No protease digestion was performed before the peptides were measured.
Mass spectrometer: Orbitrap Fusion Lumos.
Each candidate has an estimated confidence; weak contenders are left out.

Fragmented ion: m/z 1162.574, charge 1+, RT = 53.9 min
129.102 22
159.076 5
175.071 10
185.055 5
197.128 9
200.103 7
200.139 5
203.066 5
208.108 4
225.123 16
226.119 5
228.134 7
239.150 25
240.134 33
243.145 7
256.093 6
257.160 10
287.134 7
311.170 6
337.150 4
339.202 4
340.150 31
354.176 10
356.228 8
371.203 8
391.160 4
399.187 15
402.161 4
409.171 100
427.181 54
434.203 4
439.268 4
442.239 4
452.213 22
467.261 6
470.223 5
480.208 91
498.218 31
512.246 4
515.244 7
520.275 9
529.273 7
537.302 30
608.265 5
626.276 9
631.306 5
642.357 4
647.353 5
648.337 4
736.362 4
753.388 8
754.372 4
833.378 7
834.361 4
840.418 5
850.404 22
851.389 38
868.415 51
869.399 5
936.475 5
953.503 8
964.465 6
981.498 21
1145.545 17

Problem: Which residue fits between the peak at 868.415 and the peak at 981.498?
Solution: The peaks are 113.083 apart, matching leucine or isoleucine (L/I) with residue mass 113.084.

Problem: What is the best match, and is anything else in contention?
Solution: [-17.0265]-QLDSAQKNLY, 0.99

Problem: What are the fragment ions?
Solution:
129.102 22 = none
159.076 5 = SA internal
175.071 10 = DS-CO internal
185.055 5 = DS-H2O internal
197.128 9 = a2
200.103 7 = AQ internal
200.139 5 = NL-CO internal
203.066 5 = DS internal
208.108 4 = none
225.123 16 = b2
226.119 5 = none
228.134 7 = NL internal
239.150 25 = none
240.134 33 = none
243.145 7 = KN internal
256.093 6 = none
257.160 10 = QK internal
287.134 7 = SAQ internal
311.170 6 = none
337.150 4 = none
339.202 4 = none
340.150 31 = b3
354.176 10 = none
356.228 8 = KNL internal
371.203 8 = QKN internal
391.160 4 = none
399.187 15 = a4
402.161 4 = DSAQ internal
409.171 100 = none
427.181 54 = b4
434.203 4 = none
439.268 4 = none
442.239 4 = AQKN internal
452.213 22 = none
467.261 6 = none
470.223 5 = a5
480.208 91 = b5-H2O
498.218 31 = b5
512.246 4 = none
515.244 7 = none
520.275 9 = none
529.273 7 = none
537.302 30 = y4
608.265 5 = b6-H2O
626.276 9 = b6
631.306 5 = none
642.357 4 = none
647.353 5 = none
648.337 4 = y5-NH3
736.362 4 = b7-H2O
753.388 8 = none
754.372 4 = b7
833.378 7 = none
834.361 4 = none
840.418 5 = a8
850.404 22 = b8-H2O
851.389 38 = b8-NH3
868.415 51 = b8
869.399 5 = none
936.475 5 = none
953.503 8 = a9
964.465 6 = b9-NH3
981.498 21 = b9
1145.545 17 = parent-NH3